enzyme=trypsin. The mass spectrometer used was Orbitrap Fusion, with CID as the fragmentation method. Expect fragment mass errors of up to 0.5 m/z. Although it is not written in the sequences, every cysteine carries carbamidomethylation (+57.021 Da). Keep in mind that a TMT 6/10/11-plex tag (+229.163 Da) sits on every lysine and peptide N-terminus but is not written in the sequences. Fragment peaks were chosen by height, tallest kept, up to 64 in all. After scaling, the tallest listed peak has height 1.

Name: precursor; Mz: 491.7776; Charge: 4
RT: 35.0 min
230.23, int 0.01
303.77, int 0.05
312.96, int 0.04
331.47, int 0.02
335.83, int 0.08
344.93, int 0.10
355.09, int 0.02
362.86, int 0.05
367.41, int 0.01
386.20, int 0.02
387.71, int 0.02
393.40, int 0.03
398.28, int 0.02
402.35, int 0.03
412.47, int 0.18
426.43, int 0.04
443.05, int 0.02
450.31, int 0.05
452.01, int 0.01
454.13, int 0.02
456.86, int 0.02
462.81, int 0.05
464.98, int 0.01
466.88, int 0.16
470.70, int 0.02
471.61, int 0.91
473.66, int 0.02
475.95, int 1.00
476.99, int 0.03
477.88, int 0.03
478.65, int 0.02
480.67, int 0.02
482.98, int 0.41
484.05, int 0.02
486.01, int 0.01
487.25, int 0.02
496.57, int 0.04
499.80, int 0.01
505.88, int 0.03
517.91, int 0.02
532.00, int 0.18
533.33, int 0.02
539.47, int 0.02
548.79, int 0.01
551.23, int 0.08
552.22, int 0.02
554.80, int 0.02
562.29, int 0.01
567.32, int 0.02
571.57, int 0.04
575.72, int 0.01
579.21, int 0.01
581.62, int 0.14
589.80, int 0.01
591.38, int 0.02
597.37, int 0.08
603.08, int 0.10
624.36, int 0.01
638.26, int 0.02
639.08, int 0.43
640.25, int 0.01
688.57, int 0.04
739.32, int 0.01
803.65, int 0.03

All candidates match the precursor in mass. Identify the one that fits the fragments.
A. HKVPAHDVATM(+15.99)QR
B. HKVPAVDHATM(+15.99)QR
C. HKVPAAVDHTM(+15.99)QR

C; HKVPAAVDHTM(+15.99)QR. A count of matched b and y ions gives 14 for A, 16 for B and 26 for C.

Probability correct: 99%
Ion assignments:
y3: 450.31
y4: 551.23
y5: 688.57
y5^2: 344.93
y6^2: 402.35
y10^2: 571.57
b3^2: 412.47
b6^2: 532.00
b7^2: 581.62
b8^2: 639.08
y4 isotope: 552.22